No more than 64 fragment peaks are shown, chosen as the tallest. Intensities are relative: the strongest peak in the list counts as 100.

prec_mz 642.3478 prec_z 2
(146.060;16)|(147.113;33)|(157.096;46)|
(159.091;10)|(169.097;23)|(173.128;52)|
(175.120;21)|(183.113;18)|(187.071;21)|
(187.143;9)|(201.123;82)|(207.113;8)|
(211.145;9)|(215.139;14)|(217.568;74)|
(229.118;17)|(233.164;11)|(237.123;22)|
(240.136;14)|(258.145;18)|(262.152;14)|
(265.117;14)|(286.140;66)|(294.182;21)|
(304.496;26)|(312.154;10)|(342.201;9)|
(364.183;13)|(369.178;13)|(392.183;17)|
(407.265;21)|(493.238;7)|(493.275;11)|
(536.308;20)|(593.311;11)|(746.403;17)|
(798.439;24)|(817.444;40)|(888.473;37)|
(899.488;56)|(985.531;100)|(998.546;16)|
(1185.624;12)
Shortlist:
1. VGEVTYVELFK (secure)
Chemical formula: C61H94N12O18; Calculated mass: 1282.6809 Da; Precursor error: +0.1 ppm; Bonds covered: 8 of 10; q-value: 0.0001; Measured neutral mass: 1282.681 Da; Order not fixed by the main ion series: V1-G2, Y6-V7
Peak assignments:
(146.060;16) [n/a]|(147.113;33) [y1+]|(157.096;46) [b2+]|
(159.091;10) [n/a]|(169.097;23) [n/a]|(173.128;52) [n/a]|
(175.120;21) [n/a]|(183.113;18) [n/a]|(187.071;21) [n/a]|
(187.143;9) [n/a]|(201.123;82) [n/a]|(207.113;8) [n/a]|
(211.145;9) [n/a]|(215.139;14) [n/a]|(217.568;74) [n/a]|
(229.118;17) [n/a]|(233.164;11) [n/a]|(237.123;22) [n/a]|
(240.136;14) [n/a]|(258.145;18) [a3+]|(262.152;14) [n/a]|
(265.117;14) [n/a]|(286.140;66) [b3+]|(294.182;21) [y2+]|
(304.496;26) [n/a]|(312.154;10) [n/a]|(342.201;9) [VEL internal]|
(364.183;13) [n/a]|(369.178;13) [n/a]|(392.183;17) [YVE internal]|
(407.265;21) [y3+]|(493.238;7) [n/a]|(493.275;11) [n/a]|
(536.308;20) [y4+]|(593.311;11) [n/a]|(746.403;17) [n/a]|
(798.439;24) [y6+]|(817.444;40) [n/a]|(888.473;37) [n/a]|
(899.488;56) [y7+]|(985.531;100) [n/a]|(998.546;16) [n/a]|
(1185.624;12) [n/a]

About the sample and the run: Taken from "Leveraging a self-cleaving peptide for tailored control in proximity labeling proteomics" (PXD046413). Taxonomy: Homo sapiens. The digest was prepared with trypsin. Mass spectrometer used: Q Exactive HF. Multiply charged fragments may be listed at their singly charged m/z, since the data were charge-deconvoluted.